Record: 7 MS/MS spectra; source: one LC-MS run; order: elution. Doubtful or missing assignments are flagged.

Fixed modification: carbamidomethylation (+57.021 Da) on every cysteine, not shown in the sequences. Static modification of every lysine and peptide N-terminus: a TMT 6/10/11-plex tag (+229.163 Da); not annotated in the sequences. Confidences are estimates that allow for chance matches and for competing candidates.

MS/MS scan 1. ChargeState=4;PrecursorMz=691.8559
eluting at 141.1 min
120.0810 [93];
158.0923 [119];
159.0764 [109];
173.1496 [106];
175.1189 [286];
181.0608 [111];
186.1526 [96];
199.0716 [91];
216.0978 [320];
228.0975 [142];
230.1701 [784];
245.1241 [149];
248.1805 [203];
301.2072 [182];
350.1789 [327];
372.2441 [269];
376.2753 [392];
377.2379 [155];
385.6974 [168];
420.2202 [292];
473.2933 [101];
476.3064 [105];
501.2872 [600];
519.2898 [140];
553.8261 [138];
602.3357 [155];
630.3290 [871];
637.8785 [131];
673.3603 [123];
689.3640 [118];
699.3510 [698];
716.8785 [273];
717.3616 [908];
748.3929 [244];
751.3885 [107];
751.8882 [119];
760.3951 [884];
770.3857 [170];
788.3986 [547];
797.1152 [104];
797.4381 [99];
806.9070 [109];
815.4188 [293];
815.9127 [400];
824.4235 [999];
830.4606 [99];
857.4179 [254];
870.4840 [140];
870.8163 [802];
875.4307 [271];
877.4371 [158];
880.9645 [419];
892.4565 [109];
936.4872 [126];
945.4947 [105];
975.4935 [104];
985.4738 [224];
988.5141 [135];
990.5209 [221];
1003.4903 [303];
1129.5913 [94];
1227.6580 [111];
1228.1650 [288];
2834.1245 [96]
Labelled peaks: 824.42 [y15^2+]; 717.36 [b5]; 760.40 [y14^2+]; 630.33 [b4]; 230.17 [tag ion]; 699.35 [b5-H2O]; 501.29 [b3]; 788.40 [b6]; 880.96 [y16^2+]; 815.91 [y15-NH3^2+]; 216.10 [internal-SQ]; 1003.49 [b8]; 815.42 [y15-H2O^2+]; 420.22 [y4]; 175.12 [y1]; 716.88 [y13^2+]; 875.43 [b7]; 372.24 [b2]; 857.42 [b7-H2O]; 748.39 [y7]; 985.47 [b8-H2O]; 990.52 [y9]; 301.21 [b1]; 770.39 [b6-H2O]; 877.44 [y8]; 602.34 [a4]; 245.12 [y2-NH3]; 519.29 [y5]; 988.51 [y18^2+]; 936.49 [y17-NH3^2+]; 673.36 [y12^2+]; 158.09 [y1-NH3]; 751.89 [y14-NH3^2+]; 689.36 [a5]; 159.08 [internal-SA]; 751.39 [y14-H2O^2+]; 975.49 [a8]; 473.29 [a3]; 1129.59 [y10-NH3]
ID: AAEESASQIQSSAQRLETQVSASR isolated at M+1
ID confidence: 99%
Not ruled out: none in contention
PTMs: only the fixed ones
Theoretical neutral mass: 2762.3998 Da
Bonds covered: 18 of 23
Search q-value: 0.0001
From protein: Laminin subunit beta-3 (LAMB3, Q13751)
Neutral mass: 2763.394 Da (M+1 peak)

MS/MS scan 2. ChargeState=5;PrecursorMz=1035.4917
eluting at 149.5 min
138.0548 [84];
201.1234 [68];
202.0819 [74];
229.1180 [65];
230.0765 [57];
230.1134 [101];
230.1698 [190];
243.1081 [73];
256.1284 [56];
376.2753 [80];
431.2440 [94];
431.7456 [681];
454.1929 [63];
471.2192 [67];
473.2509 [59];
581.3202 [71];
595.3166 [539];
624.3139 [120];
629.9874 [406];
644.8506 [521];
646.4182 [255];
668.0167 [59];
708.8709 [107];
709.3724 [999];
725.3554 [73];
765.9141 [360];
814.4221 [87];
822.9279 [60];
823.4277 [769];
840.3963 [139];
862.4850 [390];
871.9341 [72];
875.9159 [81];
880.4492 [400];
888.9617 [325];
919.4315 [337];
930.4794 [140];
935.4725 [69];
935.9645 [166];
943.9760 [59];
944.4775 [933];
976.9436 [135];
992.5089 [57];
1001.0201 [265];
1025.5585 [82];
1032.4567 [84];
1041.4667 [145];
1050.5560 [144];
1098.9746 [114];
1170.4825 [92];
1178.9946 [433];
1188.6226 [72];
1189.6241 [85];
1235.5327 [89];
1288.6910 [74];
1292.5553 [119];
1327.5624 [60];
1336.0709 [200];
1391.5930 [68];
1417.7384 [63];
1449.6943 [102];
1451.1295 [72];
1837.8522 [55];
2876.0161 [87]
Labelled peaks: 709.37 [b8^2+]; 944.48 [b12^2+]; 823.43 [b10^2+]; 431.75 [b3^2+]; 595.32 [b6^2+]; 644.85 [b7^2+]; 1178.99 [y17^2+]; 880.45 [b11^2+]; 862.49 [b3]; 765.91 [b9^2+]; 919.43 [y13^2+]; 1001.02 [b13^2+]; 646.42 [y3]; 1336.07 [y20^2+]; 230.17 [tag ion]; 935.96 [b12-NH3^2+]; 1041.47 [y15^2+]; 1050.56 [b14^2+]; 840.40 [y11^2+]; 976.94 [y14^2+]; 1292.56 [y19^2+]; 1098.97 [y16^2+]; 1449.69 [y9]; 230.11 [internal-TQ]; 1170.48 [y17-NH3^2+]; 1235.53 [y18^2+]; 814.42 [b10-H2O^2+]; 1189.62 [b6]; 1032.46 [y15-H2O^2+]; 1025.56 [y6]; 875.92 [y12^2+]; 376.28 [y1]; 202.08 [internal-SN]; 1288.69 [b7]; 725.36 [y9^2+]; 243.11 [internal-NQ]; 1188.62 [y7]; 871.93 [b11-NH3^2+]; 935.47 [b12-H2O^2+]; 201.12 [internal-VT]; 1391.59 [y21-NH3^2+]; 471.22 [internal-LDNQ]; 229.12 [internal-EV]; 1417.74 [b8]; 1327.56 [y20-NH3^2+]; 230.08 [internal-DN]; 992.51 [b13-NH3^2+]; 1837.85 [y13]
ID: KCDPTEVELDNQIVTATQSNICDEDSATETCYTYDRNK isolated at M+2
ID confidence: 85%
Not ruled out: KCDPTEVELDNQIVTATQ[Deamidated]SNICDEDSATETCYTYDRNK isolated at M+1 [10%]
Either deamidation, or the instrument picked a heavier isotope.
PTMs: only the fixed ones
Theoretical neutral mass: 5170.4262 Da
Bonds covered: 25 of 37
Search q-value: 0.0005
From protein: Immunoglobulin J chain (JCHAIN, P01591)
Neutral mass: 5172.422 Da (M+2 peak)

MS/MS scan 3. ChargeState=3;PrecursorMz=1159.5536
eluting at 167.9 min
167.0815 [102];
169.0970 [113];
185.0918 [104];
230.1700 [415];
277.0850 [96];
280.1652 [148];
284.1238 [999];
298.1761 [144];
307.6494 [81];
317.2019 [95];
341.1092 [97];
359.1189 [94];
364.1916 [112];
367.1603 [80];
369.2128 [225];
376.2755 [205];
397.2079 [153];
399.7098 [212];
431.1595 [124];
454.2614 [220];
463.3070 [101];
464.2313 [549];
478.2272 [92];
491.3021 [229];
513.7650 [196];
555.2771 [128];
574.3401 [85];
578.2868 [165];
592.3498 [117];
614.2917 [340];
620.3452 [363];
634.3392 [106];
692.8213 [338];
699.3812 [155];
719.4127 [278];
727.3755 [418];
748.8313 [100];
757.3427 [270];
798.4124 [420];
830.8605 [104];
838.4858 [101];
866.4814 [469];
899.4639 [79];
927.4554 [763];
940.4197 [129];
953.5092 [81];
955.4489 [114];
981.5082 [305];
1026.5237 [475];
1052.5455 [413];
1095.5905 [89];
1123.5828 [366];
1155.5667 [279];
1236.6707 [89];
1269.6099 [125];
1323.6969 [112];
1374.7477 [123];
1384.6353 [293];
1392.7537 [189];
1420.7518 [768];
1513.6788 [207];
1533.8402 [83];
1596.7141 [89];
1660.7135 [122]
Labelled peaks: 284.12 [internal-PAD]; 1420.75 [y11]; 927.46 [b6]; 464.23 [b6^2+]; 1026.52 [b7]; 866.48 [y5]; 798.41 [b5]; 727.38 [b4]; 230.17 [tag ion]; 1052.55 [y7]; 1123.58 [y8]; 620.35 [y3]; 614.29 [b3]; 692.82 [b10^2+]; 981.51 [y6]; 1384.64 [b10]; 1155.57 [b8]; 719.41 [y4]; 757.34 [b11^2+]; 491.30 [y2]; 369.21 [internal-PSLA]; 454.26 [b2]; 399.71 [b5^2+]; 1513.68 [b11]; 376.28 [y1]; 513.77 [b7^2+]; 578.29 [b8^2+]; 699.38 [a4]; 397.21 [internal-PADL]; 280.17 [internal-LPS-H2O]; 298.18 [internal-LPS]; 555.28 [internal-PSLAAD]; 1269.61 [b9]; 431.16 [internal-M[Oxidation]PAD]; 1660.71 [b12]; 169.10 [internal-PA]; 1323.70 [y10]; 364.19 [b4^2+]; 185.09 [internal-PS]; 830.86 [b12^2+]; 167.08 [internal-PS-H2O]; 748.83 [b11-NH3^2+]; 341.11 [internal-END-H2O]; 277.09 [internal-EM[Oxidation]]; 317.20 [b1]; 359.12 [internal-END]; 1236.67 [y9]; 1596.71 [b12-CH4SO]; 1533.84 [y12]; 307.65 [b3^2+]; 899.46 [a6]
ID: SHCIAEVENDEM[Oxidation]PADLPSLAADFVES[Formyl]K
ID confidence: 85%
Not ruled out: none in contention
PTMs: oxidation on M12 and formylation on S26
Theoretical neutral mass: 3475.6529 Da
Error: -4.0 ppm
Bonds covered: 24 of 26
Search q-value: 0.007
From protein: Albumin (ALB, P02768)
Neutral mass: 3475.639 Da

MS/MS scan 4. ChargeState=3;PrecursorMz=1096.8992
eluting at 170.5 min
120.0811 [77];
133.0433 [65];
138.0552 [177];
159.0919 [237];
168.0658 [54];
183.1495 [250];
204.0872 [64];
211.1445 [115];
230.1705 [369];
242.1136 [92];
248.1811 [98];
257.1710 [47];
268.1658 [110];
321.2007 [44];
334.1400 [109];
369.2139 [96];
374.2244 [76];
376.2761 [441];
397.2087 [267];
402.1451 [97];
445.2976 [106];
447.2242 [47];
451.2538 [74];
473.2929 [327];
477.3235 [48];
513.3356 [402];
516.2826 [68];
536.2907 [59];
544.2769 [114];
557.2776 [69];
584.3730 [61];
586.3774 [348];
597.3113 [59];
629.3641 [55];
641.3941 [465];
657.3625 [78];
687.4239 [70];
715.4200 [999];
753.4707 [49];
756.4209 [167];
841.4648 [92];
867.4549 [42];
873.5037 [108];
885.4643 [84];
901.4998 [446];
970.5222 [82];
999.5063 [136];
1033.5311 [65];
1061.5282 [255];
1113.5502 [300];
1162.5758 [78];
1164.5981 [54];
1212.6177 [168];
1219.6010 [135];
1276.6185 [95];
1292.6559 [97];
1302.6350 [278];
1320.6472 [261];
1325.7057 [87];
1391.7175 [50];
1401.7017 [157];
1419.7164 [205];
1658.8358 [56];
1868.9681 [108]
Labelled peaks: 715.42 [b5]; 641.39 [y4]; 901.50 [b6]; 376.28 [y1]; 513.34 [y2]; 230.17 [tag ion]; 586.38 [b4]; 473.29 [b3]; 1113.55 [y8]; 1302.64 [b10-H2O]; 397.21 [internal-PIGE]; 1320.65 [b10]; 1061.53 [b7]; 183.15 [internal-PI-CO]; 159.09 [imm W]; 1419.72 [b11]; 1212.62 [y9]; 756.42 [y5]; 1401.70 [b11-H2O]; 999.51 [y7]; 1219.60 [b9]; 211.14 [internal-PI]; 544.28 [internal-PIGEF]; 268.17 [internal-PIG]; 334.14 [internal-GEF]; 873.50 [a6]; 1868.97 [y15]; 445.30 [a3]; 1292.66 [a10]; 1325.71 [y10]; 885.46 [y6]; 657.36 [internal-PIGEFL]; 1162.58 [b8]; 120.08 [imm F]; 374.22 [b2]; 687.42 [a5]; 557.28 [y8^2+]; 1033.53 [a7]; 133.04 [imm C(cam)]; 584.37 [y3]; 1658.84 [y13]; 1391.72 [a11]; 447.22 [internal-IGEF]; 257.17 [y2^2+]; 321.20 [y4^2+]; 867.45 [y6-H2O]
ID: SGVLEWCTGTVPIGEFLVNNEDGAHK isolated at M+1
ID confidence: 99%
Not ruled out: none in contention
PTMs: only the fixed ones
Theoretical neutral mass: 3286.6698 Da
Bonds covered: 21 of 25
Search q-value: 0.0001
From protein: Serine-protein kinase ATM (ATM, Q13315)
Neutral mass: 3287.676 Da (M+1 peak)

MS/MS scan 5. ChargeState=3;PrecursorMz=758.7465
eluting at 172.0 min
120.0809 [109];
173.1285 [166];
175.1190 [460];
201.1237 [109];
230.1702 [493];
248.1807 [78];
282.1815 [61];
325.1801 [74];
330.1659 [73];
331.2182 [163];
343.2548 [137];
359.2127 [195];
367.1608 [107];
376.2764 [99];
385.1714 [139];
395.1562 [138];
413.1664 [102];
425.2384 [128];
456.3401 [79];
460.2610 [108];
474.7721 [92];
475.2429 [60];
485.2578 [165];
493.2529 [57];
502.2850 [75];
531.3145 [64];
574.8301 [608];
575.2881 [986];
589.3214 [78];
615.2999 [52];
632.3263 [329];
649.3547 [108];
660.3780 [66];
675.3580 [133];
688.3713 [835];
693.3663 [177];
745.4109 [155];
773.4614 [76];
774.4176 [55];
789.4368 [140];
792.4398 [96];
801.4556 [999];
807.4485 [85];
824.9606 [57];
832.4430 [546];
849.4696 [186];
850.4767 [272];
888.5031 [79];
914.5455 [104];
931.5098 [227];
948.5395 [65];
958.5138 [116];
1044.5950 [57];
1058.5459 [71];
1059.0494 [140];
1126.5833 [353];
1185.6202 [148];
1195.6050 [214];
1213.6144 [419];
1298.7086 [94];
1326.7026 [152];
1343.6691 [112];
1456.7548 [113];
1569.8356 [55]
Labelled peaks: 801.46 [b5]; 575.29 [b3]; 688.37 [b4]; 574.83 [y10^2+]; 832.44 [y7-NH3]; 230.17 [tag ion]; 175.12 [y1]; 1213.61 [b9]; 1126.58 [b8]; 632.33 [y5-NH3]; 850.48 [y15^2+]; 931.51 [y8-NH3]; 1195.61 [b9-H2O]; 359.21 [b1]; 849.47 [y7]; 173.13 [internal-SL-CO]; 485.26 [y4-NH3]; 331.22 [y2]; 745.41 [y6-NH3]; 1326.70 [b10]; 1185.62 [a9]; 425.24 [y7^2+]; 958.51 [y17^2+]; 1456.75 [y13-NH3]; 1343.67 [y12-NH3]; 201.12 [internal-SL]; 120.08 [imm F]; 649.35 [y5]; 460.26 [b2]; 914.55 [b6]; 413.17 [internal-LD[Dehydrated]DS]; 1298.71 [a10]; 474.77 [y8^2+]; 773.46 [a5]; 502.29 [y4]; 325.18 [y5^2+]; 330.17 [internal-TDL]; 660.38 [a4]; 948.54 [y8]; 531.31 [y9^2+]; 475.24 [internal-FGNR]; 1044.60 [y9-NH3]; 1569.84 [y14-NH3]
ID: ETDLLLD[Dehydrated]DSLVSIFGNRR
ID confidence: 45%
Not ruled out: ETDLLLDD[Dehydrated]SLVSIFGNRR [45%]
Positional isomers that this scan does not fully resolve.
From protein: Peroxiredoxin-5, mitochondrial (PRDX5, P30044)
Neutral mass: 2273.218 Da

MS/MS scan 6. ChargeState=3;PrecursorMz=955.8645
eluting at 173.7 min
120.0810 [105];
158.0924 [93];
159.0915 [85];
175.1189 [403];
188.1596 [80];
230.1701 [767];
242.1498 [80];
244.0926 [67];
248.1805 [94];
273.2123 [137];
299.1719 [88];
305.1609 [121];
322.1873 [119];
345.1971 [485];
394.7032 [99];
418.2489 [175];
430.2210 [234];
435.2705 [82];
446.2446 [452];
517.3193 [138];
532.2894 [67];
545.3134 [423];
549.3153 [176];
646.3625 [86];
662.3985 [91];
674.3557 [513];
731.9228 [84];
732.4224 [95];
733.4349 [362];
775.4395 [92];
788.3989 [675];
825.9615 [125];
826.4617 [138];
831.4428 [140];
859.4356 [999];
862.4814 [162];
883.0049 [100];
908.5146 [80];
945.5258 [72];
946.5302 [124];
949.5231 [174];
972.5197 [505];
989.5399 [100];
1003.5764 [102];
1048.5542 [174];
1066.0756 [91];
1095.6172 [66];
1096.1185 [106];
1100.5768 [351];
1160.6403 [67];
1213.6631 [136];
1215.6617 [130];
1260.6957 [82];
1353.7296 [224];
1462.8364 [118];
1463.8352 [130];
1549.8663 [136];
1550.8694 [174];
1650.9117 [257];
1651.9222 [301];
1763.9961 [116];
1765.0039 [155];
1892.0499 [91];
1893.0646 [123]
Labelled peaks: 859.44 [b6]; 230.17 [tag ion]; 788.40 [b5]; 674.36 [b4]; 972.52 [b7]; 345.20 [b1]; 446.24 [b2]; 545.31 [b3]; 175.12 [y1]; 733.43 [y6]; 1100.58 [b8]; 1651.92 [y12 iso1]; 1650.91 [y12]; 549.32 [y4]; 418.25 [a2]; 949.52 [prec-NH3^3+]; 1550.87 [y11 iso1]; 1048.55 [y8]; 862.48 [y7]; 1765.00 [y13 iso1]; 831.44 [a6]; 826.46 [y12^2+ iso1]; 517.32 [a3]; 1213.66 [b9]; 1549.87 [y11]; 1463.84 [y10 iso1]; 825.96 [y12^2+]; 946.53 [y14^2+]; 1893.06 [y14 iso1]; 305.16 [y2-NH3]; 322.19 [y2]; 1462.84 [y10]; 1764.00 [y13]; 1096.12 [y17^2+ iso1]; 120.08 [imm F]; 732.42 [y10^2+ iso1]; 158.09 [y1-NH3]; 775.44 [y11^2+]; 1892.05 [y14]; 1066.08 [b15^2+]; 662.40 [y5]; 299.17 [internal-NAI]; 646.36 [a4]; 159.09 [imm W]; 731.92 [y10^2+]; 435.27 [y3]; 242.15 [internal-IQ]; 908.51 [b13^2+]; 532.29 [y4-NH3]; 244.09 [internal-EN]; 1095.62 [y17^2+]
ID: DTVENAIQITSGKWEAINIFR isolated at M+2
ID confidence: 99%
Not ruled out: none in contention
PTMs: only the fixed ones
Theoretical neutral mass: 2862.5645 Da
Bonds covered: 19 of 20
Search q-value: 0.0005
From protein: Prolyl endopeptidase FAP (FAP, Q12884)
Neutral mass: 2864.572 Da (M+2 peak)

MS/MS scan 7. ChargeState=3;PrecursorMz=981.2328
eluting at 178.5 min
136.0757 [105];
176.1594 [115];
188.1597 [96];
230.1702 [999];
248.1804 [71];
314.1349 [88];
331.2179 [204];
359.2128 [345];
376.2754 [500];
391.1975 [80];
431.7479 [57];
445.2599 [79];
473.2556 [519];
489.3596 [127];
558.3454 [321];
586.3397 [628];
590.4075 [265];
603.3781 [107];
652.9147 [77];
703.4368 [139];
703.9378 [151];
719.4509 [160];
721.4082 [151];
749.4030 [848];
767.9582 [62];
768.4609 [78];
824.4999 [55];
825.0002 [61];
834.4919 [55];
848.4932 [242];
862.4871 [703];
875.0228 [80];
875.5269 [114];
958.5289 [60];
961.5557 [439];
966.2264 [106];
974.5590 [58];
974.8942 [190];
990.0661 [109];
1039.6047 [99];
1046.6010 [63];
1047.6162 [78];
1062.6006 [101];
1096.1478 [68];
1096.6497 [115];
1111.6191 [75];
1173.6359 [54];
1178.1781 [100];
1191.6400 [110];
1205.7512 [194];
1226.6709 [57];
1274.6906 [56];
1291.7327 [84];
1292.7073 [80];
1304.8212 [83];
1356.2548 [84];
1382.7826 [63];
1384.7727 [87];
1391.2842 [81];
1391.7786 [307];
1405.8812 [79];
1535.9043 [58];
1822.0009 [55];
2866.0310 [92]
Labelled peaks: 230.17 [tag ion]; 749.40 [b4]; 862.49 [b5]; 586.34 [b3]; 473.26 [b2]; 376.28 [y1]; 961.56 [b6]; 359.21 [b1]; 558.35 [a3]; 590.41 [y3]; 848.49 [y5]; 331.22 [a1]; 1205.75 [y6]; 974.89 [prec-NH3^3+]; 719.45 [y4]; 703.94 [y8^2+ iso1]; 721.41 [a4]; 703.44 [y8^2+]; 489.36 [y2]; 1096.65 [y15^2+ iso1]; 875.53 [y11^2+ iso1]; 1191.64 [b8]; 990.07 [y13^2+]; 603.38 [y6^2+]; 136.08 [imm Y]; 1062.60 [b7]; 1039.60 [y14^2+]; 1304.82 [y7]; 391.20 [internal-NLY]; 875.02 [y11^2+]; 445.26 [a2]; 768.46 [y9^2+ iso1]; 652.91 [y7^2+]; 1096.15 [y15^2+]; 1046.60 [b14^2+]; 767.96 [y9^2+]; 825.00 [y10^2+ iso1]; 974.56 [prec-H2O^3+]; 1274.69 [b9-H2O]; 834.49 [a5]; 824.50 [y10^2+]; 1173.64 [b8-H2O]
ID: ENLYLVTETLETVKEETLK isolated at M+2
ID confidence: 99%
Not ruled out: none in contention
PTMs: only the fixed ones
Theoretical neutral mass: 2938.6723 Da
Bonds covered: 18 of 18
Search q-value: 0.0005
From protein: Gasdermin-B (GSDMB, Q8TAX9)
Neutral mass: 2940.677 Da (M+2 peak)

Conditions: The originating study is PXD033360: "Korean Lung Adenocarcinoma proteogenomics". Biological source: Homo sapiens. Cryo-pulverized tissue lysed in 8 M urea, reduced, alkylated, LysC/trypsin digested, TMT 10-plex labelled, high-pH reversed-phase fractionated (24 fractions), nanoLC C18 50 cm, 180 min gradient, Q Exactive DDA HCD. Sample conditions: material: lung tissue; clinical group: never-smoker lung adenocarcinoma without EGFR or ALK alteration; extract: tryptic peptides, high-pH reversed-phase fraction, global proteome; fraction: 20. Digestion of the proteins employed trypsin. The peptide ions were fragmented by HCD; the mass spectrometer was Q Exactive.